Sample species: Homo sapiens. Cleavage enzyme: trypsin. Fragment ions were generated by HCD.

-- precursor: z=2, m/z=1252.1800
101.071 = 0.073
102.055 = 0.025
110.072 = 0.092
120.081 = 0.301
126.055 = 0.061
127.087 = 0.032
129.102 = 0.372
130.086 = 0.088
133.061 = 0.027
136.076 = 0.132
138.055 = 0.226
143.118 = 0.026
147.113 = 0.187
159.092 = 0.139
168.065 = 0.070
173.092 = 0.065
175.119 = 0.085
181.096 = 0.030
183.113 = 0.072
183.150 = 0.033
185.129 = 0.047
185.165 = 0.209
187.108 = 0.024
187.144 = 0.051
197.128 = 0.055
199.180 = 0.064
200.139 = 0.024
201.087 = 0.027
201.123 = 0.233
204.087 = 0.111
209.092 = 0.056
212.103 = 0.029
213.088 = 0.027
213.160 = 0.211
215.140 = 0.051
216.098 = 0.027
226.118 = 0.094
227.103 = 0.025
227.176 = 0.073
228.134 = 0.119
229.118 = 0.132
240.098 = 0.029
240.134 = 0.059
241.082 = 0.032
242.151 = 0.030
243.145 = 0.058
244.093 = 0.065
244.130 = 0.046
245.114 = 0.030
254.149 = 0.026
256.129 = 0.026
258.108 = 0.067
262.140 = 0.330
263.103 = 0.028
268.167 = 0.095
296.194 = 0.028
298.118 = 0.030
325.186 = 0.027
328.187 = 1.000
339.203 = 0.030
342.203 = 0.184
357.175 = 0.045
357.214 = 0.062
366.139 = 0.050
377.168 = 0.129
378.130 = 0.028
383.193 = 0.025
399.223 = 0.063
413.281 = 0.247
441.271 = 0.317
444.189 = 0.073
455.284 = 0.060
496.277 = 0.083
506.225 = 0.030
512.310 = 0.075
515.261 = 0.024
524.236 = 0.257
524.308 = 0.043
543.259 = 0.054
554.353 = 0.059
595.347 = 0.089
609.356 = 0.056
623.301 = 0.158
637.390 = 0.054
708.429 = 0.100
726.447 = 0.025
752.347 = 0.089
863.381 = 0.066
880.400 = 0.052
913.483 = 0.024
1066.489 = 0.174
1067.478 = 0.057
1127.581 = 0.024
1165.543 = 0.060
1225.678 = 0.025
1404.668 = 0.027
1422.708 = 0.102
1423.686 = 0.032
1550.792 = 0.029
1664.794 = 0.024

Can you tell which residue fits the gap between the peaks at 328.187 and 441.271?
The distance between the peaks is 113.084, which fits the residue mass of leucine or isoleucine (L/I), 113.084.

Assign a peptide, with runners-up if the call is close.
- VLDIIATINKGSIVWQEVFDDK (99%)

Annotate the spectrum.
147.113 = y1 | 262.140 = y2 | 377.168 = y3 | 524.236 = y4 | 623.301 = y5 | 752.347 = y6 | 880.400 = y7 | 1066.489 = y8 | 1165.543 = y9 | 1422.708 = y12 | 1550.792 = y13 | 213.160 = b2 | 328.187 = b3 | 441.271 = b4 | 554.353 = b5 | 726.447 = b7 | 129.102 = y1-H2O | 130.086 = y1-NH3 | 244.130 = y2-H2O | 245.114 = y2-NH3 | 506.225 = y4-H2O | 863.381 = y7-NH3 | 1404.668 = y12-H2O | 708.429 = b7-H2O | 185.165 = a2 | 173.092 = int AT | 183.113 = int SI-H2O | 185.129 = int IA | 187.144 = int TI-CO | 197.128 = int TI-H2O | 199.180 = int II-CO | 200.139 = int IN-CO | 201.123 = int SI | 215.140 = int TI | 227.176 = int II | 228.134 = int IN | 229.118 = int LD | 240.098 = int QE-H2O | 243.145 = int NK | 258.108 = int QE | 263.103 = int FD | 342.203 = int LDI | 357.175 = int QEV | 357.214 = int GSIV | 378.130 = int FDD | 444.189 = int WQE | 455.284 = int LDII | 543.259 = int VWQE | 101.071 = Imm-Q | 102.055 = Imm-E | 120.081 = Imm-F | 159.092 = Imm-W

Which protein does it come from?
Beta-hexosaminidase subunit beta (HEXB, P07686), residues 391 to 412.

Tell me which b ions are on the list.
b2, b3, b4, b5 and b7.